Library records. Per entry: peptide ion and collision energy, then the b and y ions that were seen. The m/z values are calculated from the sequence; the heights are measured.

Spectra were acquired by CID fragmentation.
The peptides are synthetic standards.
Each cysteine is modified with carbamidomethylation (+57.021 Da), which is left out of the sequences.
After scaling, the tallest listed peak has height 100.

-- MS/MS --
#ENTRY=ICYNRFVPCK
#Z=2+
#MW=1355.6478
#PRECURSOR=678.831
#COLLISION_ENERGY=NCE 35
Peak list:
(274.12,1) b2
(307.14,6) y2
(325.67,1) y5^2
(354.17,1) b5^2
(404.20,54) y3
(427.70,1) b6^2
(437.19,1) b3
(477.24,1) b7^2
(503.26,2) y4
(525.76,1) b8^2
(542.27,2) y8^2
(551.23,1) b4
(605.78,1) b9^2
(622.29,7) y9^2
(650.33,2) y5
(707.33,2) b5
(806.43,1) y6
(854.40,4) b6
(920.48,2) y7
(953.47,100) b7
(1050.52,1) b8
(1083.54,5) y8
(1210.55,4) b9
(1243.57,1) y9

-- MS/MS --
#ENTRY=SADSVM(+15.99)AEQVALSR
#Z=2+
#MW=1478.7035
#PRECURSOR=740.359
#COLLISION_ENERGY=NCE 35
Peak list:
(262.15,27) y2
(274.10,4) b3
(361.14,4) b4
(375.24,39) y3
(437.24,1) y8^2
(446.27,61) y4
(460.20,10) b5
(510.76,6) y9^2
(545.34,28) y5
(560.29,5) y10^2
(603.81,5) y11^2
(607.24,11) b6
(661.32,22) y12^2
(673.40,34) y6
(678.28,9) b7
(696.84,1) y13^2
(802.44,36) y7
(807.32,11) b8
(873.48,56) y8
(935.38,13) b9
(1020.51,100) y9
(1034.45,35) b10
(1105.48,28) b11
(1119.58,14) y10
(1206.61,7) y11
(1218.57,31) b12
(1305.60,7) b13
(1321.64,2) y12

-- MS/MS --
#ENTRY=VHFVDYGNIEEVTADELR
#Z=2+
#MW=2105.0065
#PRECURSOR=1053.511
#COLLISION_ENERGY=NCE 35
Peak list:
(384.20,35) b3
(417.25,13) y3
(483.27,13) b4
(523.26,1) b9^2
(531.26,1) y9^2
(532.27,8) y4
(598.30,29) b5
(603.31,15) y5
(652.30,2) b11^2
(704.36,65) y6
(752.36,3) b13^2
(754.86,2) y13^2
(761.36,44) b6
(803.43,31) y7
(812.38,1) y14^2
(818.38,11) b7
(845.39,3) b15^2
(861.91,3) y15^2
(932.43,54) b8
(932.47,54) y8
(935.45,6) y16^2
(966.45,2) b17^2
(1003.98,37) y17^2
(1045.51,28) b9
(1061.51,35) y9
(1174.55,48) b10
(1174.59,48) y10
(1288.64,30) y11
(1303.60,30) b11
(1345.66,100) y12
(1402.66,46) b12
(1503.71,13) b13
(1508.72,69) y13
(1574.75,11) b14
(1623.75,63) y14
(1689.78,16) b15
(1722.82,39) y15
(1818.82,4) b16
(1869.89,46) y16
(1931.90,8) b17

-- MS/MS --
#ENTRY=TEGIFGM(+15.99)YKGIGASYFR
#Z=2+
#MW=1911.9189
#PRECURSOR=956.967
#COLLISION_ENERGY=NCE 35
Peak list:
(288.12,7) b3
(322.19,3) y2
(401.20,6) b4
(485.25,8) y3
(522.25,1) b9^2
(548.27,3) b5
(550.76,2) b10^2
(572.28,19) y4
(581.31,1) y10^2
(605.29,2) b6
(607.30,2) b11^2
(643.32,10) y5
(654.82,2) y11^2
(671.33,3) b13^2
(683.33,17) y12^2
(700.34,64) y6
(714.85,1) b14^2
(752.33,4) b7
(756.87,49) y13^2
(796.38,4) b15^2
(813.41,24) y14^2
(813.43,24) y7
(841.92,94) y15^2
(869.91,3) b16^2
(870.45,100) y8
(906.44,13) y16^2
(915.39,19) b8
(998.54,23) y9
(1043.49,13) b9
(1100.51,6) b10
(1161.61,34) y10
(1213.59,19) b11
(1270.61,4) b12
(1308.64,4) y11
(1341.65,5) b13
(1365.66,25) y12
(1428.68,2) b14
(1512.73,14) y13
(1591.75,3) b15
(1682.84,1) y15
(1738.81,5) b16

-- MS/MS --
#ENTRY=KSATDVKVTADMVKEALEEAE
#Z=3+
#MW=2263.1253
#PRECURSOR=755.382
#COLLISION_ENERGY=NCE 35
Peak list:
(219.10,4) y2
(252.13,1) b5^2
(287.17,2) b3
(348.14,4) y3
(388.22,1) b4
(415.24,3) b8^2
(459.72,1) y8^2
(465.77,2) b9^2
(477.18,6) y4
(501.28,4) b10^2
(503.25,9) b5
(509.26,2) y9^2
(558.80,14) b11^2
(574.78,3) y10^2
(590.27,11) y5
(602.31,15) b6
(624.32,18) b12^2
(632.29,6) y11^2
(661.30,5) y6
(667.81,18) y12^2
(673.85,42) b13^2
(718.33,4) y13^2
(730.41,8) b7
(737.90,19) b14^2
(767.87,3) y14^2
(790.35,5) y7
(802.42,15) b15^2
(829.48,12) b8
(837.94,50) b16^2
(881.45,17) y16^2
(894.48,71) b17^2
(918.44,14) y8
(930.53,6) b9
(938.96,4) y17^2
(959.00,86) b18^2
(989.49,5) y18^2
(1001.56,8) b10
(1017.51,18) y9
(1023.52,100) b19^2
(1025.01,17) y19^2
(1059.04,57) b20^2
(1068.52,56) y20^2
(1116.59,3) b11
(1148.55,5) y10
(1247.63,1) b12
(1263.58,5) y11
(1334.61,2) y12
(1346.70,2) b13
(1435.66,2) y13
(1534.73,1) y14
(1603.84,1) b15

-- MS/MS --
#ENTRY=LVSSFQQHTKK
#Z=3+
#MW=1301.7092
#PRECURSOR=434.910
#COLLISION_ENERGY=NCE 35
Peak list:
(147.11,1) y1
(213.16,9) b2
(257.16,1) y4^2
(275.21,1) y2
(300.19,1) b3
(376.26,1) y3
(385.22,1) y6^2
(387.22,1) b4
(458.75,1) y7^2
(464.24,1) b8^2
(502.27,2) y8^2
(514.76,1) b9^2
(545.79,100) y9^2
(578.81,1) b10^2
(595.32,6) y10^2
(641.37,1) y5
(662.35,1) b6
(769.43,1) y6
(916.50,1) y7
(927.47,1) b8
(1028.52,1) b9

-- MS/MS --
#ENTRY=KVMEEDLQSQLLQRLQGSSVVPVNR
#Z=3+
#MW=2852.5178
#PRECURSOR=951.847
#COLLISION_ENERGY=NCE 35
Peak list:
(289.16,1) y2
(309.15,1) b5^2
(342.21,2) y6^2
(359.21,2) b3
(388.23,2) y3
(423.21,1) b7^2
(429.25,1) y8^2
(485.28,17) y4
(487.24,2) b8^2
(488.25,3) b4
(578.33,2) y11^2
(584.35,8) y5
(617.30,5) b5
(651.32,3) b11^2
(656.38,18) y12^2
(683.42,7) y6
(707.87,1) b12^2
(720.41,17) y13^2
(732.32,11) b6
(770.45,11) y7
(776.95,22) y14^2
(833.49,21) y15^2
(845.41,9) b7
(849.95,7) b14^2
(857.48,10) y8
(897.52,24) y16^2
(906.49,22) b15^2
(914.51,33) y9
(941.04,24) y17^2
(970.52,13) b16^2
(973.47,6) b8
(999.03,6) b17^2
(1005.07,32) y18^2
(1042.54,17) b18^2
(1042.56,17) y10
(1060.50,5) b9
(1061.61,36) y19^2
(1086.06,2) b19^2
(1119.12,51) y20^2
(1135.59,10) b20^2
(1155.65,10) y11
(1183.64,46) y21^2
(1185.13,18) b21^2
(1188.56,7) b10
(1233.65,4) b22^2
(1248.16,33) y22^2
(1283.19,4) b23^2
(1301.64,6) b11
(1311.75,2) y12
(1313.68,100) y23^2
(1340.21,5) b24^2
(1363.22,44) y24^2
(1414.72,5) b12
(1439.81,1) y13
(1542.78,3) b13
(1552.89,1) y14
(1665.98,1) y15
(1794.03,1) y16
(1811.97,1) b15
(1940.03,1) b16

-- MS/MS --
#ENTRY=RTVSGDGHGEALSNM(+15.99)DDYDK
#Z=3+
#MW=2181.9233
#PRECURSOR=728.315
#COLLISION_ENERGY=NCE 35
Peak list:
(213.11,1) y3^2
(251.14,1) b5^2
(258.16,5) b2
(262.14,8) y2
(328.13,1) y5^2
(337.17,1) b7^2
(357.22,2) b3
(401.65,2) y6^2
(405.70,16) b8^2
(425.20,16) y3
(434.21,18) b9^2
(444.26,4) b4
(498.73,39) b10^2
(501.28,4) b5
(502.19,4) y8^2
(534.25,100) b11^2
(540.23,15) y4
(590.79,50) b12^2
(594.25,3) y10^2
(616.30,43) b6
(634.30,14) b13^2
(655.26,12) y5
(658.77,5) y11^2
(673.33,22) b7
(687.28,12) y12^2
(691.33,5) b14^2
(755.81,3) y13^2
(764.84,7) b15^2
(784.32,31) y14^2
(802.29,4) y6
(810.39,13) b8
(822.36,16) b16^2
(841.83,2) y15^2
(867.41,2) b9
(879.87,26) b17^2
(913.86,5) y17^2
(916.34,17) y7
(961.40,20) b18^2
(963.39,1) y18^2
(996.45,7) b10
(1003.37,40) y8
(1013.92,5) y19^2
(1067.49,3) b11
(1116.45,17) y9
(1180.57,4) b12
(1187.49,16) y10
(1267.60,1) b13
(1316.53,4) y11
(1373.55,11) y12
(1381.65,1) b14
(1528.68,1) b15

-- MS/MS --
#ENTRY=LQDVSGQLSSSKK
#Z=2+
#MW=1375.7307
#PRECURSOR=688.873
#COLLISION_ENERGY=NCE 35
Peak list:
(242.15,19) b2
(275.21,2) y2
(325.20,3) y6^2
(357.18,31) b3
(362.24,4) y3
(389.23,1) y7^2
(417.74,2) y8^2
(449.27,11) y4
(456.25,10) b4
(461.25,5) y9^2
(510.79,12) y10^2
(536.30,25) y5
(543.28,8) b5
(568.30,41) y11^2
(600.30,12) b6
(615.82,6) b12^2
(632.33,17) y12^2
(649.39,17) y6
(728.36,4) b7
(777.45,11) y7
(834.47,42) y8
(841.44,8) b8
(921.50,100) y9
(928.47,3) b9
(1015.51,2) b10
(1020.57,39) y10
(1102.54,2) b11
(1135.60,76) y11
(1230.63,10) b12
(1263.65,1) y12

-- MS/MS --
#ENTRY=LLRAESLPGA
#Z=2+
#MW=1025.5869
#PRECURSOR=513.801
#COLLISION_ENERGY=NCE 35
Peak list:
(147.08,1) y2
(227.18,1) b2
(244.13,60) y3
(357.21,2) y4
(383.28,1) b3
(392.24,1) b7^2
(440.77,7) b8^2
(444.25,1) y5
(454.31,1) b4
(457.26,1) y9^2
(469.28,7) b9^2
(573.29,1) y6
(583.36,2) b5
(644.33,1) y7
(670.39,2) b6
(783.47,100) b7
(800.43,1) y8
(880.53,1) b8
(913.51,1) y9
(937.55,1) b9

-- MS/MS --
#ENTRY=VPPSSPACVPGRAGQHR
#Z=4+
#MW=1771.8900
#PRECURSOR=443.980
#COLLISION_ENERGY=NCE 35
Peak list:
(156.59,1) y2^2
(175.12,15) y1
(190.10,1) y5^3
(197.13,7) b2
(220.62,1) y3^2
(242.14,2) y6^3
(249.13,1) y4^2
(261.14,1) y7^3
(293.49,32) y8^3
(312.18,3) y2
(326.52,2) y9^3
(362.70,5) y6^2
(379.86,14) y10^3
(381.21,5) b4
(391.21,6) y7^2
(403.54,12) y11^3
(439.74,32) y8^2
(440.24,1) y3
(468.25,7) b5
(489.27,30) y9^2
(497.26,3) y4
(526.26,100) y15^3
(533.60,5) b16^3
(558.61,7) y16^3
(565.30,12) b6
(568.30,6) y5
(569.29,34) y10^2
(603.31,1) b12^2
(636.34,8) b7
(653.33,4) y12^2
(667.34,1) b14^2
(724.40,1) y6
(731.37,1) b15^2
(740.37,1) y14^2
(788.89,1) y15^2
(796.37,17) b8
(837.42,1) y16^2
(895.43,4) b9